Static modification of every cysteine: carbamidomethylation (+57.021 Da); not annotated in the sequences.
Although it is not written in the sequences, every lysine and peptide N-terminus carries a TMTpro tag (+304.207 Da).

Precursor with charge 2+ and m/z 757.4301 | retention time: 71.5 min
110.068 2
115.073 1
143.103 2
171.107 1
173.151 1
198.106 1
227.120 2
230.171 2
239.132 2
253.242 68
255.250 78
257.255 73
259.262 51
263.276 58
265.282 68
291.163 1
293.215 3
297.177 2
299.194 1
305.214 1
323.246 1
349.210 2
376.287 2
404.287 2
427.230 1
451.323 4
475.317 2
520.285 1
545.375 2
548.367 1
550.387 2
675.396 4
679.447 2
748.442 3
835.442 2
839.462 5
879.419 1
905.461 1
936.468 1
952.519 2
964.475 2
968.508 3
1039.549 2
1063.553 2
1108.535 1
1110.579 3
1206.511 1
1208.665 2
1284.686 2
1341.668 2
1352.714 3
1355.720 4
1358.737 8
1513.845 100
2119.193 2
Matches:
  VAAECEVK, 90%
Modified residues: only the fixed ones; Chemical formula: C53[13C]14H114N12[15N]4O20S; Share of listed intensity explained: 6%; Backbone bonds with an ion: 7 of 7; From protein: Thioredoxin (Txn, A0A8C2LND3); Taxon: Cricetulus griseus; Termini: one end was not made by the enzyme
Ion assignments: 305.214 intact tag | 376.287 a1+ | 404.287 b1+ | 451.323 y1+ | 475.317 b2+ | 550.387 y2+ | 675.396 b4+ | 835.442 b5+ | 839.462 y4+ | 964.475 b6+ | 968.508 y5+ | 1039.549 y6+ | 1063.553 b7+ | 1110.579 y7+

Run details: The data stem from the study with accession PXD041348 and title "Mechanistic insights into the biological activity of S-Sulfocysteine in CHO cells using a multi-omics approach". The sample was sourced from Cricetulus griseus. Sample details: run type: fraction series; strain: CHO-K1 GS; material: cells; extract: tryptic peptides, high pH reversed-phase fraction; fraction: fraction 2. Digestion was done with trypsin. The instrument was timsTOF Pro.